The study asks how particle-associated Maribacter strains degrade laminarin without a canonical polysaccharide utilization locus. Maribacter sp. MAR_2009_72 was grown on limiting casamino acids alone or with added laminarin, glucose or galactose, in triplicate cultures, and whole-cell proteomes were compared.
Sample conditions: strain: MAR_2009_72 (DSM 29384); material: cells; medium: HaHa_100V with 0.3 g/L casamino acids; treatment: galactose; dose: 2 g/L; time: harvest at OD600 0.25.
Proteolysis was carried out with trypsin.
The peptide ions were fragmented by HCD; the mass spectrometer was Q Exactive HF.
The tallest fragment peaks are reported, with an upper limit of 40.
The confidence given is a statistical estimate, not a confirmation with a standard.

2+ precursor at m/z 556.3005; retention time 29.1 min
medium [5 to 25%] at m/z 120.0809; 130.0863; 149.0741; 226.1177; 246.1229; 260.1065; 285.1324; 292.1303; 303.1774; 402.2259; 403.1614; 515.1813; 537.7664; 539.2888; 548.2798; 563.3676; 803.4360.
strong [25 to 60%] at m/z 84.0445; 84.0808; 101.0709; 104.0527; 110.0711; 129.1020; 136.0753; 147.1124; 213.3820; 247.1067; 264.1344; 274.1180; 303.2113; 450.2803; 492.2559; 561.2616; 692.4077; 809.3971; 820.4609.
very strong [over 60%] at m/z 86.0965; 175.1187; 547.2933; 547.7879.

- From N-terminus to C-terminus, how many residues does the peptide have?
  A total of 8 residues.

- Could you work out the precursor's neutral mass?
  1110.586 Da, from (m/z − 1.00728) × 2.

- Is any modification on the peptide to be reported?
  No.

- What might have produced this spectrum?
  QYQEIFKR - almost certain, 99%

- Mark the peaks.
  547.7879 (precursor-NH3^2+), 547.2933 (precursor-H2O^2+), 175.1187 (y1), 86.0965 (immonium L/I), 303.2113 (y2), 809.3971 (b6), 692.4077 (y5), 820.4609 (y6), 450.2803 (y3), 136.0753 (immonium Y), 101.0709 (a1), 84.0808 (immonium K-NH3), 264.1344 (a2), 84.0445 (immonium E-H2O), 274.1180 (b2-H2O), 563.3676 (y4), 120.0809 (immonium F), 403.1614 (b3-NH3), 292.1303 (b2), 402.2259 (y6-NH3^2+), 803.4360 (y6-NH3)

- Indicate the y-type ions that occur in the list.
  y1, y2, y3, y4, y5 and y6.